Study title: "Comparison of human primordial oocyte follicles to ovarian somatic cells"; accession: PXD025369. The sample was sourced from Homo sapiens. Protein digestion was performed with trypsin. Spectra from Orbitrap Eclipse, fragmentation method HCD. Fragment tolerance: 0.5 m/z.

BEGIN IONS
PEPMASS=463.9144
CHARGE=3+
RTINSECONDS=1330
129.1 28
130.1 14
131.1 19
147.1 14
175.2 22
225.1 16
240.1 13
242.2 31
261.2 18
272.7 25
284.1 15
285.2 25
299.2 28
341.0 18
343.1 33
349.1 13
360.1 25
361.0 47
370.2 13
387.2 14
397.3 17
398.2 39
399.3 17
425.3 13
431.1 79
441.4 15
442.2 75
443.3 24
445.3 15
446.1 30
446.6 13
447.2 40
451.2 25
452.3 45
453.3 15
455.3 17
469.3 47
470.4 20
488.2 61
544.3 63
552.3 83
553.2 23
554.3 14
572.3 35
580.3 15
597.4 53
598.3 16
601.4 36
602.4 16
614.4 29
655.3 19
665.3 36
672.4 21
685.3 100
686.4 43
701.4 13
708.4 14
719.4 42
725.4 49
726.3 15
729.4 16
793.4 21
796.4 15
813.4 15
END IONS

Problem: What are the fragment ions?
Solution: 175.2 -> y1+; 451.2 -> y3+; 552.3 -> y4+; 665.3 -> y5+; 793.4 -> y6+; 397.3 -> y6++; 285.2 -> b2+; 398.2 -> b3+; 469.3 -> b4+; 597.4 -> b5+; 299.2 -> b5++; 725.4 -> b6+; 370.2 -> a3+; 452.3 -> b4-NH3+ or y7-H2O++; 598.3 -> b5+ isotope; 726.3 -> b6+ isotope

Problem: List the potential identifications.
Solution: QRLAQQLTM(ox)ER, 0.99

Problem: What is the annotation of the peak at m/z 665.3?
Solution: Peak at m/z 665.3, assigned y5+: the last 5 residues (LTMER), charge 1+.